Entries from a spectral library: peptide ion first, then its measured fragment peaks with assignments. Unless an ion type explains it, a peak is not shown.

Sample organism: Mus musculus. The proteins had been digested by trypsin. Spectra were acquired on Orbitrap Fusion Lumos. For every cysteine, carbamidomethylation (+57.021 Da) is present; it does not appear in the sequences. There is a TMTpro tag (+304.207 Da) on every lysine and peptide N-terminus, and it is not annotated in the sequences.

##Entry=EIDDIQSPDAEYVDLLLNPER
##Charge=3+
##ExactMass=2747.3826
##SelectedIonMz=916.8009
Peak m/z	Abund	annotation
136.075	20	Imm-Y
158.092	4	y1-17
175.118	24	y1
284.125	16	int PDA
300.118	6	int SPD
305.213	27	whole tag
371.213	6	y6^2
384.187	12	y3-17
401.213	22	y3
413.166	11	int PDAE
434.256	18	b1
498.230	5	y4-17
515.256	15	y4
547.340	11	b2
628.340	18	y5
662.368	13	b3
741.422	10	y6
777.393	100	b4
854.508	27	y7
890.477	25	b5
969.534	27	y8
1018.536	25	b6
1068.601	16	y9
1087.556	8	b7-18
1105.567	18	b7
1231.665	23	y10
1360.703	8	y11
1431.739	5	y12
END
Probability correct: 99%

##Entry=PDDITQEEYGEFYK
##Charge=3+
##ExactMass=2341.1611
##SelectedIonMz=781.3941
Peak m/z	Abund	annotation
120.080	35	Imm-F
136.075	40	Imm-Y
305.214	41	whole tag
451.319	100	y1
517.293	13	b2
614.382	49	y2
632.320	95	b3
717.408	5	a4
745.404	56	b4
761.451	17	y3
828.440	37	b5-18
846.452	40	b5
890.495	6	y4
947.515	15	y5
974.510	19	b6
1103.551	14	b7
END
Probability correct: 99%